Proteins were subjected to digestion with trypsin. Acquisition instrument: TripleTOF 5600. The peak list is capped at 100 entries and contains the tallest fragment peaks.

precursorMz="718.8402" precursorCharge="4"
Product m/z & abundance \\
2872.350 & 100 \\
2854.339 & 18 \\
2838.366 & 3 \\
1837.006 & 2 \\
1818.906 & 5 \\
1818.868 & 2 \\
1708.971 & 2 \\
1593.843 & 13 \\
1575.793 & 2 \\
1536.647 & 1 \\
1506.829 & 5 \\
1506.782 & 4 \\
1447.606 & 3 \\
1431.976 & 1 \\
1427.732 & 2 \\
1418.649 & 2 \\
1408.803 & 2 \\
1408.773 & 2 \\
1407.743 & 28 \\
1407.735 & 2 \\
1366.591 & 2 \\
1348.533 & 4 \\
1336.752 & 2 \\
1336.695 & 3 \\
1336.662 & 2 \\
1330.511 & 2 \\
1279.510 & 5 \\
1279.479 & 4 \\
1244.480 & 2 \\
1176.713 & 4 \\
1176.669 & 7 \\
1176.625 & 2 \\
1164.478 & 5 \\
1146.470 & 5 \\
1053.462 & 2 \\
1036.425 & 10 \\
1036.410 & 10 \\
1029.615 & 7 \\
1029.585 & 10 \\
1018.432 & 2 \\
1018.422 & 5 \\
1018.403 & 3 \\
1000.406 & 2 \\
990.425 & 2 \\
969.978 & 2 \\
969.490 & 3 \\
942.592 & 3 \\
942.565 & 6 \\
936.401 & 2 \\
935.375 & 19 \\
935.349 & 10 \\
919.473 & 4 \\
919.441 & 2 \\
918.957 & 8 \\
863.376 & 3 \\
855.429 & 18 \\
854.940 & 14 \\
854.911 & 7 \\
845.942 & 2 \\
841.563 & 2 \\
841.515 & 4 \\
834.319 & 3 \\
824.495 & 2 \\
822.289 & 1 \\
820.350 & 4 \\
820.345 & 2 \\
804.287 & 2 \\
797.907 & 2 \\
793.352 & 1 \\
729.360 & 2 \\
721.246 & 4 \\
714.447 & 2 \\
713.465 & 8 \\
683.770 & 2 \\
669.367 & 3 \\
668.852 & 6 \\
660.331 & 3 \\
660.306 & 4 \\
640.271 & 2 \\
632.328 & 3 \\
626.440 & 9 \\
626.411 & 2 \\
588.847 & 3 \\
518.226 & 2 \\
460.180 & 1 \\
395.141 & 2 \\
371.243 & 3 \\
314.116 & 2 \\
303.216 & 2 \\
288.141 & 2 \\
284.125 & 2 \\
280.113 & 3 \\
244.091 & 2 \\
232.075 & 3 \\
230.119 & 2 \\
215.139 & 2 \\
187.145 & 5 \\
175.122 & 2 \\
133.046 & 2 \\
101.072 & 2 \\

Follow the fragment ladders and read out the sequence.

The precursor ion (m/z 718.8402, charge 4+) has a neutral mass of 2871.332 Da.

y ions, from the C-terminus, starting at water plus a proton (19.018):
y1 175.122: +156.104 = R
y2 303.216: +128.094 = K
y? 626.440: +323.224 = a gap, left open
y? 713.465: +87.025 = S
y? 841.515: +128.050 = Q
y? 942.565: +101.050 = T
y? 1029.615: +87.050 = S
y? 1176.669: +147.054 = F
y? 1336.695: +160.026 = C(+57.02)
y? 1407.743: +71.048 = A
y? 1506.829: +99.086 = V
y? 1593.843: +87.014 = S
What is left from the last y ion to MH+: 1278.50 = a gap, left open

b ladder from the N-terminus, baseline proton = 1.007:
b2 215.139: +214.132 = a gap that may be L/I + T (this step gives no order)
b3 371.243: +156.104 = R
b5 660.306: +289.063 = a gap that may be C(+57.02) + E (this step gives no order)
b6 820.345: +160.039 = C(+57.02)
b7 935.375: +115.030 = D
b8 1036.425: +101.050 = T
b9 1164.478: +128.053 = Q
b10 1279.510: +115.032 = D
b? 1536.647: +257.137 = a gap that may be E + K, or R + T (this step gives no order)

These steps get as far as [214.132 Da]R[289.063 Da]C[Carbamidomethyl]DTQDSVAC[Carbamidomethyl]FSTQS[323.224 Da]KR, leaving the gaps open.

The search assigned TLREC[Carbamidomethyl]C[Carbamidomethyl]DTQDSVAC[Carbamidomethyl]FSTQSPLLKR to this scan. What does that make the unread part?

TL accounts for the 214.132 gap (calc. 214.132).
EC[Carbamidomethyl] accounts for the 289.063 gap (calc. 289.073).
PLL accounts for the 323.224 gap (calc. 323.221).
The whole peptide comes to 2871.331 Da, against 2871.332 measured.

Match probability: 0.99
Labelled peaks: 2872.350: p+, 1407.743: y(12)+, 935.375: b(7)+, 854.940: y(15)++, 1593.843: y(14)+, 1036.425: b(8)+, 626.440: y(5)+, 918.957: y(16)++, 713.465: y(6)+, 1176.669: y(10)+, 1029.615: y(9)+, 942.565: y(8)+, 668.852: y(11)++, 1164.478: b(9)+, 1818.906: y(16)-H2O+, 1506.829: y(13)+, 1279.510: b(10)+, 1146.470: b(9)-H2O+, 187.145: a(2)+, 841.515: y(7)+, 660.306: b(5)+, 1348.533: b(11)-H2O+, 371.243: b(3)+, 1336.695: y(11)+, 1447.606: b(12)-H2O+, 969.490: y(17)++, 588.847: y(10)++, 232.075: internal AC[Carbamidomethyl], 1018.403: b(8)-H2O+, 660.331: y(11)-NH3++, 824.495: y(7)-NH3+, 175.122: y(1)+, 303.216: y(2)+, 683.770: b(11)++, 845.942: y(15)-H2O++, 101.072: Imm-Q, 215.139: b(2)+, 244.091: internal QD, 395.141: internal C[Carbamidomethyl]FS, 820.345: b(6)+, 1536.647: b(13)+